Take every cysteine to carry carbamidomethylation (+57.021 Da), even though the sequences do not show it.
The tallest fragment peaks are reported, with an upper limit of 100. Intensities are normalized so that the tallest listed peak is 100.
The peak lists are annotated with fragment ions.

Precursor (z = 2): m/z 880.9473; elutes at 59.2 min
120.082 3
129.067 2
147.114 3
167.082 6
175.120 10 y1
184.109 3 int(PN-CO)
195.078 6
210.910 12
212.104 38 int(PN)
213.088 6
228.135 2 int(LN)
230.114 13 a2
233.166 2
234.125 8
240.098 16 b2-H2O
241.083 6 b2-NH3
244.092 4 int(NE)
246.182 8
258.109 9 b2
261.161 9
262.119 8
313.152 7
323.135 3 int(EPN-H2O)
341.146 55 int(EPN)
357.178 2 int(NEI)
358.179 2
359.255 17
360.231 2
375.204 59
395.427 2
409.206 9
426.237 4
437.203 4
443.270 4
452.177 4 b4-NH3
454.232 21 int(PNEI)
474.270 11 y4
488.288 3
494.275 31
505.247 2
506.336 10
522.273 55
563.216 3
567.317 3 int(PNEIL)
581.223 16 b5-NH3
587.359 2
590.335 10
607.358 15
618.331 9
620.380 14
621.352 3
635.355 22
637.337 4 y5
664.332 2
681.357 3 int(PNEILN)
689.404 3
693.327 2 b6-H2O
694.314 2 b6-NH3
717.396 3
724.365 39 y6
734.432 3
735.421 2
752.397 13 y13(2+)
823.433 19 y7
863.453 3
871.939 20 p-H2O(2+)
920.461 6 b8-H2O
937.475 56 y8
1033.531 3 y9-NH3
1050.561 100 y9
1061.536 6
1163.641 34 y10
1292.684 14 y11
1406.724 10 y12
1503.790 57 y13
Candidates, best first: {"QEPNEILNVSYDIAR": "confident, 99%"}
Mods: none | Calculated mass: 1759.8741 Da | Explained intensity: 61% | From protein: Hypothetical sulfate ABC transporter, sulfate-binding protein (BruAb1_1330, Q57CH1) | Residues: 22-36 | Taxon: Brucella abortus

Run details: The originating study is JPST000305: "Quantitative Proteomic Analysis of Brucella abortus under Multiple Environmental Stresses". The biological material was derived from Brucella abortus. Sample conditions: strain: 104-M; material: cells. Digestion was done with trypsin. Instrument | Q Exactive.